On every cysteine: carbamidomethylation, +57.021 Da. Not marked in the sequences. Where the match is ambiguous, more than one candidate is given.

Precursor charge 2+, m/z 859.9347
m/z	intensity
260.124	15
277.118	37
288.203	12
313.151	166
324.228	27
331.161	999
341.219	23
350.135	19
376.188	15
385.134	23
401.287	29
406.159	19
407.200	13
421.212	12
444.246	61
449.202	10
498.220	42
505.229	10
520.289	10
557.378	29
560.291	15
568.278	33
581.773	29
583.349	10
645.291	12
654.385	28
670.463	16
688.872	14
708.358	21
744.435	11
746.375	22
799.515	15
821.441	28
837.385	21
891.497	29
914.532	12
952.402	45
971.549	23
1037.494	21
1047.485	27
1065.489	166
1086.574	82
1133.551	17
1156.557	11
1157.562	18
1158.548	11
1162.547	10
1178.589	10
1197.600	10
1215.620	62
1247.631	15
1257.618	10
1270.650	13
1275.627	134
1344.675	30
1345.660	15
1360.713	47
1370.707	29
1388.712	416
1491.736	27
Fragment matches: y4 at 331.161, y5 at 444.246, y7 at 654.385, b3 at 421.212, b4 at 568.278, b7 at 837.385, b8 at 952.402, b9 at 1065.489, b10 at 1162.547, b10^2 at 581.773, b11 at 1275.627, b12 at 1388.712, y4-18 at 313.151, b9-18 at 1047.485, b11-18 at 1257.618, b12-18 at 1370.707, a9 at 1037.494, a11 at 1247.631, a12 at 1360.713, internal-EF at 277.118, internal-IPI at 324.228, internal-PGDD at 385.134, internal-PGDDI at 498.220
Putative IDs:
- KYEFPGDDIPIIPGSA - 99%
Modified residues: none
Formula: C80H119N17O25
Theoretical neutral mass: 1717.8563 Da
Intensity explained: 76%
Precursor neutral mass: 1717.855 Da
Termini: one end was not made by the enzyme
Residues the ladder does not order: K1-E3, P5-D7, P13-A16

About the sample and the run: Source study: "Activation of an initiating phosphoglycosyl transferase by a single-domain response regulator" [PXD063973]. The sample was obtained from Myxococcus xanthus DK 1622. Sample conditions: strain: DK1622 background; material: cells. Proteins were proteolysed with trypsin. Setup: Orbitrap Exploris 480, HCD.